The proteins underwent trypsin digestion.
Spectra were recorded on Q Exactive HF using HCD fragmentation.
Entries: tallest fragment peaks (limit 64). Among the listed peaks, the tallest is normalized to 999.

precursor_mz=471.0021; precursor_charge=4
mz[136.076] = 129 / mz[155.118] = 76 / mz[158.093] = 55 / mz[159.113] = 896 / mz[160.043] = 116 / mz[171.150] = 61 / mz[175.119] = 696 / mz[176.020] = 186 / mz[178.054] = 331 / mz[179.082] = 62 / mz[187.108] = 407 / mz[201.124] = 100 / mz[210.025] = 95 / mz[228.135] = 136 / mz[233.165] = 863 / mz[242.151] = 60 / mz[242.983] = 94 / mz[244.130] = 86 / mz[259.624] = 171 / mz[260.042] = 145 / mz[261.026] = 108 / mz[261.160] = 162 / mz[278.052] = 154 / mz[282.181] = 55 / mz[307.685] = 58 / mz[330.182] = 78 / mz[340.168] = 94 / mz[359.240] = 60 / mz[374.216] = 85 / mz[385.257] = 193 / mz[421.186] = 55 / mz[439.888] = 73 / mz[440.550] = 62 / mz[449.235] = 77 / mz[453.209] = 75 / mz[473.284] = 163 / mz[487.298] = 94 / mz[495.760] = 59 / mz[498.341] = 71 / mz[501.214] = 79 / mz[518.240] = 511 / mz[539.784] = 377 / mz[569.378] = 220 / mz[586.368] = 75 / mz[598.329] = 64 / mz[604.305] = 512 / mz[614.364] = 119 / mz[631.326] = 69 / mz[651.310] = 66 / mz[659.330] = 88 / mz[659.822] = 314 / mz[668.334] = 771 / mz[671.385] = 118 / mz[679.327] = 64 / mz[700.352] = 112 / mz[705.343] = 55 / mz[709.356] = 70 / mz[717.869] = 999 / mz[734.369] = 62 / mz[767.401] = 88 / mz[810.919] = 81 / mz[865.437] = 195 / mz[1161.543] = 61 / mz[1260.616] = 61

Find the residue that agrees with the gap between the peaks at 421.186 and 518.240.
Here the gap is 97.054, a match for proline (P) with its residue mass of 97.053.

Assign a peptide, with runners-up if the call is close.
1. FLSVVQEGRPHLPMDR (very strong)

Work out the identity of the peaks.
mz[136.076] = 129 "unassigned" / mz[155.118] = 76 "unassigned" / mz[158.093] = 55 "y1-NH3" / mz[159.113] = 896 "int(SV-CO)" / mz[160.043] = 116 "unassigned" / mz[171.150] = 61 "unassigned" / mz[175.119] = 696 "y1" / mz[176.020] = 186 "unassigned" / mz[178.054] = 331 "unassigned" / mz[179.082] = 62 "unassigned" / mz[187.108] = 407 "int(SV)" / mz[201.124] = 100 "int(LS)" / mz[210.025] = 95 "unassigned" / mz[228.135] = 136 "int(VQ)" / mz[233.165] = 863 "a2" / mz[242.151] = 60 "unassigned" / mz[242.983] = 94 "unassigned" / mz[244.130] = 86 "unassigned" / mz[259.624] = 171 "y4^2+" / mz[260.042] = 145 "unassigned" / mz[261.026] = 108 "unassigned" / mz[261.160] = 162 "b2" / mz[278.052] = 154 "unassigned" / mz[282.181] = 55 "unassigned" / mz[307.685] = 58 "unassigned" / mz[330.182] = 78 "b3-H2O" / mz[340.168] = 94 "unassigned" / mz[359.240] = 60 "unassigned" / mz[374.216] = 85 "unassigned" / mz[385.257] = 193 "unassigned" / mz[421.186] = 55 "y3" / mz[439.888] = 73 "unassigned" / mz[440.550] = 62 "unassigned" / mz[449.235] = 77 "unassigned" / mz[453.209] = 75 "unassigned" / mz[473.284] = 163 "unassigned" / mz[487.298] = 94 "unassigned" / mz[495.760] = 59 "unassigned" / mz[498.341] = 71 "unassigned" / mz[501.214] = 79 "y4-NH3" / mz[518.240] = 511 "y4" / mz[539.784] = 377 "y9^2+" / mz[569.378] = 220 "unassigned" / mz[586.368] = 75 "unassigned" / mz[598.329] = 64 "unassigned" / mz[604.305] = 512 "y10^2+" / mz[614.364] = 119 "unassigned" / mz[631.326] = 69 "y5" / mz[651.310] = 66 "unassigned" / mz[659.330] = 88 "y11-H2O^2+" / mz[659.822] = 314 "y11-NH3^2+" / mz[668.334] = 771 "y11^2+" / mz[671.385] = 118 "unassigned" / mz[679.327] = 64 "unassigned" / mz[700.352] = 112 "unassigned" / mz[705.343] = 55 "unassigned" / mz[709.356] = 70 "y12-NH3^2+" / mz[717.869] = 999 "y12^2+" / mz[734.369] = 62 "unassigned" / mz[767.401] = 88 "y13^2+" / mz[810.919] = 81 "y14^2+" / mz[865.437] = 195 "y7" / mz[1161.543] = 61 "unassigned" / mz[1260.616] = 61 "unassigned"